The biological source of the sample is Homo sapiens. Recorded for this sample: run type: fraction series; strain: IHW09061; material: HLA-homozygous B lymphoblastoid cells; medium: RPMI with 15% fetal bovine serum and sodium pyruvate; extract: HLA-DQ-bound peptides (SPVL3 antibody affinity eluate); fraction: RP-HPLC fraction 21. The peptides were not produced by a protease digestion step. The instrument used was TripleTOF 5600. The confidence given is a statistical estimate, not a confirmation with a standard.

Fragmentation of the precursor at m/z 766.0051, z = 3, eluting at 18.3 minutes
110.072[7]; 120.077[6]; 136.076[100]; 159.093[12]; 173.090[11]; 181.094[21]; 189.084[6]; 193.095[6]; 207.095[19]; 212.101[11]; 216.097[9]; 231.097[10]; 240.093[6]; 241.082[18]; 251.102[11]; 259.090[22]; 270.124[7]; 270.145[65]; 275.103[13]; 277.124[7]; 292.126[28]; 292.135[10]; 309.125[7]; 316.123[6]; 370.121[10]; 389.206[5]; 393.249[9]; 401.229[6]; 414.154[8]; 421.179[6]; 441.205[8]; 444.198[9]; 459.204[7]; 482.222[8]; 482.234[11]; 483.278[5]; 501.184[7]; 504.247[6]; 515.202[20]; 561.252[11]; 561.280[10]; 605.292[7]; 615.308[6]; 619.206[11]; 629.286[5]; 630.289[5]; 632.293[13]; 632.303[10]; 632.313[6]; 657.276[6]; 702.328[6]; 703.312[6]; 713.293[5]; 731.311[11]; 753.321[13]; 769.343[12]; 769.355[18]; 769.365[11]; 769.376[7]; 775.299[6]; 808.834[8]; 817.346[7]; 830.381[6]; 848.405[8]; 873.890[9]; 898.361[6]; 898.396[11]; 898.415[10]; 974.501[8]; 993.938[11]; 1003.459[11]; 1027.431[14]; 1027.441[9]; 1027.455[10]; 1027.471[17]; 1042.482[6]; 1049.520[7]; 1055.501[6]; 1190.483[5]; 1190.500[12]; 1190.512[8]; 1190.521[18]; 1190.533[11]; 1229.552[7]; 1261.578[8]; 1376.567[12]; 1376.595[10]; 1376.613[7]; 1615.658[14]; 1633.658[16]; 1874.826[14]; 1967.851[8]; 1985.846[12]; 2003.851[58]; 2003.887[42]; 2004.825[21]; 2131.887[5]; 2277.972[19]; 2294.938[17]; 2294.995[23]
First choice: YQEEIQEWYEEHAREQE
Estimated confidence: very high, 99%
Mods: none; Chemical formula: C100H138N26O37; Monoisotopic mass: 2294.9716 Da; Precursor error: +9.5 ppm; Explained intensity: 36%; Bonds covered: 12 of 16; Residues the ladder does not order: Y1-Q2, R14-E17
Annotation:
| m/z | ion |
|---|---|
| 561.252 | y(4) |
| 632.303 | y(5) |
| 769.355 | y(6) |
| 898.396 | y(7) |
| 1027.441 | y(8) |
| 1190.512 | y(9) |
| 1376.595 | y(10) |
| 753.321 | y(11)++ |
| 1633.658 | y(12) |
| 817.346 | y(12)++ |
| 873.890 | y(13)++ |
| 2004.825 | y(15) |
| 292.126 | b(2) |
| 421.179 | b(3) |
| 259.090 | y(2)-NH3 |
| 441.205 | y(7)-NH3++ |
| 1615.658 | y(12)-H2O |
| 808.834 | y(12)-NH3++ |
| 993.938 | y(15)-H2O++ |
| 275.103 | b(2)-NH3 |
| 1874.826 | b(14)-NH3 |
| 2003.851 | b(15)-NH3 |
| 2131.887 | b(16)-NH3 |
| 110.072 | H immonium |
| 136.076 | Y immonium |
| 159.093 | W immonium |